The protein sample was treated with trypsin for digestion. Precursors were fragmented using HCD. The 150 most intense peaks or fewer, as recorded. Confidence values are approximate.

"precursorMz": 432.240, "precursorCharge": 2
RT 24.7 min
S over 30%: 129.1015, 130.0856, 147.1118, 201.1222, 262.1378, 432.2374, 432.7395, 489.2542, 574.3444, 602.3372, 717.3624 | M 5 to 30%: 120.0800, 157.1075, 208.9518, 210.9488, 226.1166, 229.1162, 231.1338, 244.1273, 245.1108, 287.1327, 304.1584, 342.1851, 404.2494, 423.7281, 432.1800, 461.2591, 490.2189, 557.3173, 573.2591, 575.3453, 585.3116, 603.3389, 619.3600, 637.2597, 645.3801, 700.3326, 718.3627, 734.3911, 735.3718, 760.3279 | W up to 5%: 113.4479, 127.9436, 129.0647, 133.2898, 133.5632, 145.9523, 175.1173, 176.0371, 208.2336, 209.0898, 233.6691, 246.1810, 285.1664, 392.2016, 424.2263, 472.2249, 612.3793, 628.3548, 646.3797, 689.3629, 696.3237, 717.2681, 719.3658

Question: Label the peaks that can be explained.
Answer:
120.0800,imm F
129.1015,y1-H2O
130.0856,y1-NH3
147.1118,y1
201.1222,int LD-CO
229.1162,int LD
244.1273,y2-H2O
245.1108,y2-NH3
262.1378,y2
285.1664,b2
342.1851,b3
423.7281,prec-NH3++
424.2263,prec-NH3++ 13C
432.2374,prec++
432.7395,prec++ 13C
461.2591,a4
472.2249,b4-NH3
489.2542,b4
574.3444,a5
575.3453,a5 13C
585.3116,b5-NH3
602.3372,b5
603.3389,b5 13C
689.3629,y6-H2O
700.3326,b6-NH3
717.3624,b6
718.3627,b6 13C
719.3658,b6 13C2

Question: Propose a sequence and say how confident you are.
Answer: RQGFLDK
How sure: high

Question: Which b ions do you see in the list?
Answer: b2, b3, b4, b5 and b6.

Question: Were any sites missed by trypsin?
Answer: 1; cleavage was missed after R1.

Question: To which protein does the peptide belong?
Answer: Iron-containing alcohol dehydrogenase (GXM18_03900, A0ABX6J7A6), residues 39 to 45.